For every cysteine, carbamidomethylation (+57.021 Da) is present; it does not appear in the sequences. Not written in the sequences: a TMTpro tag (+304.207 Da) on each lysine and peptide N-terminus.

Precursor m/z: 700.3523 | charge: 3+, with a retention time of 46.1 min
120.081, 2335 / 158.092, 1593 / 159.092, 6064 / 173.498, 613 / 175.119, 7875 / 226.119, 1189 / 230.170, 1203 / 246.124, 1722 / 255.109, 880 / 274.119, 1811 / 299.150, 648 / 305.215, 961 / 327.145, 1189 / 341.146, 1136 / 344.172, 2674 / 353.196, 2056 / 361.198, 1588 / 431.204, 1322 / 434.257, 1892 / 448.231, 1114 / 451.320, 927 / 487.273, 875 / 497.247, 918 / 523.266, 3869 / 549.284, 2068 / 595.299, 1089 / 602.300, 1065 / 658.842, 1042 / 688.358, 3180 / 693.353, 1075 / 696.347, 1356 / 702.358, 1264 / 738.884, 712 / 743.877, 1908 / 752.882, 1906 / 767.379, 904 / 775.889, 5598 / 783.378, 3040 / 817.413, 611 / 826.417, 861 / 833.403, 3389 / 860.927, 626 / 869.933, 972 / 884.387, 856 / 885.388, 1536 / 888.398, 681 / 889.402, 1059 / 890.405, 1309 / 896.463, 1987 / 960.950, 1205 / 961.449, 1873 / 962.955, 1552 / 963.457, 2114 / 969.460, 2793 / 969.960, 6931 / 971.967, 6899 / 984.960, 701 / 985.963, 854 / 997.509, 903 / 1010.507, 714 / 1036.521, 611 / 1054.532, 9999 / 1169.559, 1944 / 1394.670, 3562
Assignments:
120.08: imm(F)
158.09: y1-NH3
159.09: imm(W)
175.12: y1
226.12: int PQ
246.12: int SW-CO
274.12: int SW
305.22: cleaved tag
341.15: int PQD
344.17: y2-NH3
353.20: b3 2+
361.20: y2
431.20: y3-NH3
434.26: b1
448.23: y3
497.25: int DRPQ
523.27: b6 2+
549.28: b2
595.30: y4
602.30: b8 2+
658.84: b9 2+
688.36: b3-NH3
693.35: b10-H2O 2+
696.35: y5
702.36: b10 2+
743.88: b11-H2O 2+
752.88: b11 2+
767.38: y13-NH3 2+
775.89: y13 2+
783.38: y6
817.41: b12-H2O 2+
826.42: b12 2+
833.40: y14 2+
860.93: b13-H2O 2+
869.93: b13 2+
896.46: y7
997.51: y8
1036.52: y9-H2O
1054.53: y9
1169.56: y10
1394.67: y12
Matches:
- EDRPQDGTLSTFSWR (prob. 99%)
PTMs: only the fixed ones | Chemical formula: C85[13C]7H140N24[15N]2O30 | Calculated mass: 2098.0404 Da | Matched intensity: 70% | Backbone bonds with an ion: 13 of 14 | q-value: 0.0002 | Observed mass: 2098.035 Da

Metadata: Sample organism: Rattus norvegicus. Digested with trypsin. Acquired on Orbitrap Fusion with HCD.